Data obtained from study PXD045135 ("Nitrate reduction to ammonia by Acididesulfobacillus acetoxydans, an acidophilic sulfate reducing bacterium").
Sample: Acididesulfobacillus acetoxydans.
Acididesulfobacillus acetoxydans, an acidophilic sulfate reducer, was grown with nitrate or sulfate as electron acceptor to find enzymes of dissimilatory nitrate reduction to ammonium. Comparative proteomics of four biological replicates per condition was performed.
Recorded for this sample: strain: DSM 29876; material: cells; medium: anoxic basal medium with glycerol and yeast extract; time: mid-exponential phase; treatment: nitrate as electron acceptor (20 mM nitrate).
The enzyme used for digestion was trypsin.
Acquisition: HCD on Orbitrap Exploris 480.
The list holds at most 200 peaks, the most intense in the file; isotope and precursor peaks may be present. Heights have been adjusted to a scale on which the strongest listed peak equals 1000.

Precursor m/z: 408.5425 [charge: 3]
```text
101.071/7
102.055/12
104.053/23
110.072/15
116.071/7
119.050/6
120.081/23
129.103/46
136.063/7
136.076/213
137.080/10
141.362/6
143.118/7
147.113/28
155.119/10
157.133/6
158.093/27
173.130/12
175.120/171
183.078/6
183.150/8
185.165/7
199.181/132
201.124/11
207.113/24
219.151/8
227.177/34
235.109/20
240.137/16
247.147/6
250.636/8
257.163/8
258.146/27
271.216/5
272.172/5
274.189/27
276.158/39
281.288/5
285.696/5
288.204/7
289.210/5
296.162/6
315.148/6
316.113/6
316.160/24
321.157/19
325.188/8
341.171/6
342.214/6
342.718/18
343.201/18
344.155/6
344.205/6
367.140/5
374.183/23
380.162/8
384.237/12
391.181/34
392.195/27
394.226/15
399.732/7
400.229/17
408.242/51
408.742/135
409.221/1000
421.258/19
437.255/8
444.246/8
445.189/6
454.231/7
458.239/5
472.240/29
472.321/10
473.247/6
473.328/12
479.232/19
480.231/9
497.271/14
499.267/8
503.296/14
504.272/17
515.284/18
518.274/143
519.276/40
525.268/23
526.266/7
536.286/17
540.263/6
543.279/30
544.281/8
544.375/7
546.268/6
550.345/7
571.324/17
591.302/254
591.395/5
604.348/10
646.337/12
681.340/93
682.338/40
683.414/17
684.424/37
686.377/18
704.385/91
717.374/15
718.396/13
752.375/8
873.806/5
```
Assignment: KVDEAYN[Ammonia-loss]FVR, probability 0.75
Measured neutral mass: 1222.606 Da
Peak identities:
175.120,y1
274.189,y2
421.258,y3
518.274,y4
681.340,y5
341.171,y5 2+
752.375,y6
343.201,b3
472.240,b4
543.279,b5
158.093,y1-NH3
257.163,y2-NH3
325.188,b3-H2O
454.231,b4-H2O
525.268,b5-H2O
444.246,a4
515.284,a5
316.113,int. DEA
102.055,immonium E
120.081,immonium F
136.076,immonium Y
137.080,immonium Y isotope
344.205,b3 isotope
473.247,b4 isotope
519.276,y4 isotope
526.266,b5-H2O isotope
544.281,b5 isotope
682.338,y5 isotope